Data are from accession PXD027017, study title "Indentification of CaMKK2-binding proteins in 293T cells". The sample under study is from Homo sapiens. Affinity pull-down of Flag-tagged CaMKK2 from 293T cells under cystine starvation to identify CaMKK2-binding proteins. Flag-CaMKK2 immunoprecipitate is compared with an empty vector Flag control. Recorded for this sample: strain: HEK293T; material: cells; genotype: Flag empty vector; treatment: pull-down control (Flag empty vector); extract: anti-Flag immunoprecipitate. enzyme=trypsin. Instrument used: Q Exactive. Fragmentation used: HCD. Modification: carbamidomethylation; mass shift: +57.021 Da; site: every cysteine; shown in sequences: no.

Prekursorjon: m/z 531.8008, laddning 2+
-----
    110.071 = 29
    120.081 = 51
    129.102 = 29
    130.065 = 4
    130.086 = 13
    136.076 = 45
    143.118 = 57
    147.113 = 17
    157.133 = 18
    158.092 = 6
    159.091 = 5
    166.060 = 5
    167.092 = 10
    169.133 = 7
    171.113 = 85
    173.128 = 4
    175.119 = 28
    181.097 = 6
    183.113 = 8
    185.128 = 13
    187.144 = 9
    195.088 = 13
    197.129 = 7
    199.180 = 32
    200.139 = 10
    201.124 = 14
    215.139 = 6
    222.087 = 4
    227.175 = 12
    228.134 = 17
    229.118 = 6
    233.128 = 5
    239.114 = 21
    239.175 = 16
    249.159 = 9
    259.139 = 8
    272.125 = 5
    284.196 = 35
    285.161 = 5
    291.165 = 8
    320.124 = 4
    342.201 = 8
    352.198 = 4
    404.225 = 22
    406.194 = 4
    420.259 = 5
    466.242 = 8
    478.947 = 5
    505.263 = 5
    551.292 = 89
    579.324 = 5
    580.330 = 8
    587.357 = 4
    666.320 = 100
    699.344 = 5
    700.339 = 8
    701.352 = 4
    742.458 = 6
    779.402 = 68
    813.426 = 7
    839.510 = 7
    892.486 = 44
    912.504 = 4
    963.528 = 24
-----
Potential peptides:
* VALLDFGATR 0.99
Calculated mass: 1061.5869 Da
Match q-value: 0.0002
Protein's organism: Homo sapiens
Measured neutral mass: 1061.587 Da
Stretches of unproven order: G7-T9
Annotated peaks: y6 = 666.320, y5 = 551.292, b2 = 171.113, y7 = 779.402, a2 = 143.118, imm. F = 120.081, y8 = 892.486, b3 = 284.196, LL-CO internal = 199.180, y1 = 175.119, y9 = 963.528, y4 = 404.225, AL-CO internal = 157.133, LD-CO internal = 201.124, AL internal = 185.128, LL internal = 227.175, LLD internal = 342.201, y2-NH3 = 259.139, LD internal = 229.118, y1-NH3 = 158.092, DFG internal = 320.124